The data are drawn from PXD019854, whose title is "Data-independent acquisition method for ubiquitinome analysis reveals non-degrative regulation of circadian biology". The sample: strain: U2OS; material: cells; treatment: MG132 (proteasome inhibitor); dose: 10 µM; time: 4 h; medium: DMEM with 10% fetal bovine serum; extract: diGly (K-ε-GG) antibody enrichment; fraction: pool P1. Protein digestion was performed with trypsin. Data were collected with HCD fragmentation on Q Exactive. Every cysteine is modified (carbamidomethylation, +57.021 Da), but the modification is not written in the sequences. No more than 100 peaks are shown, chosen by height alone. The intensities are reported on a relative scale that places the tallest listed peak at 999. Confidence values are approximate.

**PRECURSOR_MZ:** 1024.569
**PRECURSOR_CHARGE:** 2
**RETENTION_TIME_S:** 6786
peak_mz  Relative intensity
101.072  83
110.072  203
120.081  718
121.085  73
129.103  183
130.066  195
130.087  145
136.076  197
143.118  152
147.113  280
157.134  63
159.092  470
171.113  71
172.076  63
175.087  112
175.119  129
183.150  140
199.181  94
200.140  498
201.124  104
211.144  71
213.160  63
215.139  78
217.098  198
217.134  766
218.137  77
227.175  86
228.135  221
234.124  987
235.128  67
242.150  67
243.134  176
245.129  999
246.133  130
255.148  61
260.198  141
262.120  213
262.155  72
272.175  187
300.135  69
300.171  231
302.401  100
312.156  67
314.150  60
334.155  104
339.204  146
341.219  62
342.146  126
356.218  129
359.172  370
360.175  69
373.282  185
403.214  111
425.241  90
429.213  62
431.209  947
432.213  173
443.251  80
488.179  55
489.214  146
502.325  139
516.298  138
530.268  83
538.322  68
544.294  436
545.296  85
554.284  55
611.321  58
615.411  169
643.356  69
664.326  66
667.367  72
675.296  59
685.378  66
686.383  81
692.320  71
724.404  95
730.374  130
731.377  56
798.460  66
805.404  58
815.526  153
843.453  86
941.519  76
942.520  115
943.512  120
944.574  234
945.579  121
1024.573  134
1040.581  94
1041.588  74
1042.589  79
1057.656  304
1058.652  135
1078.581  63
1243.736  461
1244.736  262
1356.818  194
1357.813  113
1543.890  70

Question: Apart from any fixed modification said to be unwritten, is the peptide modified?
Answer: Negative.

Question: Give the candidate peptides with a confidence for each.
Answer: NFPFWLWIESILELIK (0.99)

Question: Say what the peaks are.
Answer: 234.124 (a2), 431.209 (int. PFW), 120.081 (imm. F), 159.092 (imm. W), 1243.736 (y10), 544.294 (int. PFWL), 359.172 (b3), 1057.656 (y9), 147.113 (y1), 1244.736 (y10 isotope), 944.574 (y8), 262.120 (b2), 1356.818 (y11), 373.282 (y3), 129.103 (y1-H2O), 432.213 (int. PFW isotope), 615.411 (y5), 815.526 (y7), 489.214 (b4-NH3), 130.087 (y1-NH3), 260.198 (y2), 502.325 (y4), 1058.652 (y9 isotope), 1024.573 (prec++), 730.374 (int. PFWLW), 356.218 (int. ILE), 342.146 (b3-NH3), 945.579 (y8 isotope), 1357.813 (y11 isotope), 843.453 (int. PFWLWI), 545.296 (int. PFWL isotope), 443.251 (int. IESI), 121.085 (imm. F isotope), 692.320 (b5), 360.175 (b3 isotope), 235.128 (a2 isotope), 664.326 (a5), 429.213 (int. WIE), 675.296 (b5-NH3), 805.404 (b6), 731.377 (int. PFWLW isotope)